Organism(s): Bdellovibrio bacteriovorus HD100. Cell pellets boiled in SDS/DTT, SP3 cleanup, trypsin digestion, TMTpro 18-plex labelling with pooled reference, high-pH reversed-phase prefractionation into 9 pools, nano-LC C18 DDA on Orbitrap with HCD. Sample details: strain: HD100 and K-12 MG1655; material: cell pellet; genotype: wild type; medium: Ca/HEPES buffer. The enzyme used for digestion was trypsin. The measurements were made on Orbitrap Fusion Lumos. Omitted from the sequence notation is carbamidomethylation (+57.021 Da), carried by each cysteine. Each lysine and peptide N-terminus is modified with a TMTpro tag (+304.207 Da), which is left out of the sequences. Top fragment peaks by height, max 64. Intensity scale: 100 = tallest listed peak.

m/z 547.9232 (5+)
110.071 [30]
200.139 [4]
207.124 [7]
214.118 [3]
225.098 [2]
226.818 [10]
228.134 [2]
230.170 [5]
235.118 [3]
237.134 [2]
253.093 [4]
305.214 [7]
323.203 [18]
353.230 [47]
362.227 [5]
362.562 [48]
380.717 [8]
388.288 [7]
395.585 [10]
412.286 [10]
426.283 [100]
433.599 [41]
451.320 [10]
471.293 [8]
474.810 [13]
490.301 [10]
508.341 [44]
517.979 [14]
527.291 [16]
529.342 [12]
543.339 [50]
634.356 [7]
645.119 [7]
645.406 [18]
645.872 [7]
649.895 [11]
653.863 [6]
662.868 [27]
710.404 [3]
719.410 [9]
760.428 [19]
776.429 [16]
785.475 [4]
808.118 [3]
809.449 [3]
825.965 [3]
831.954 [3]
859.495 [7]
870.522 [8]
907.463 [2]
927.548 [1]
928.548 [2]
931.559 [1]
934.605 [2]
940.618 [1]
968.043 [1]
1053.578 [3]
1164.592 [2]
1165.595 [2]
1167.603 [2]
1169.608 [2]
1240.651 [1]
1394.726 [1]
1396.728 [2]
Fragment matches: 426.28: b2++, 543.34: b4++, 362.56: b4+++, 508.34: y2, 433.60: b6+++, 110.07: H immonium, 662.87: y10++, 760.43: y4, 323.20: y3++, 645.41: y3, 776.43: y12++, 527.29: y7++, 474.81: b3++, 649.90: b6++, 395.59: b5+++, 451.32: y1, 490.30: b8+++, 719.41: y11++, 380.72: y4++, 471.29: b7+++, 870.52: b11++, 634.36: y9++, 207.12: internal PH-CO, 305.21: cleaved tag, 859.50: y5, 653.86: y10-H2O++, 253.09: internal DH, 785.48: b9++, 200.14: internal NI-CO, 235.12: internal PH, 214.12: internal VN, 1053.58: y7, 710.40: y11-H2O++, 825.97: y13++, 228.13: internal NI, 225.10: internal DH-CO, 237.13: internal HV
Assignment: NKPHVNIGTIGHVDHGK 99%
Modifications: only the fixed ones
Chemical formula: C103[13C]21H202N30[15N]6O32
Theoretical neutral mass: 2734.5813 Da
Error: -0.6 ppm
Share of listed intensity explained: 79%
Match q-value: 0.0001
Protein match: Elongation factor Tu (tuf, Q6MJ00)
Organism: Bdellovibrio bacteriovorus
Measured neutral mass: 2734.580 Da
Residues the ladder does not order: N1-K2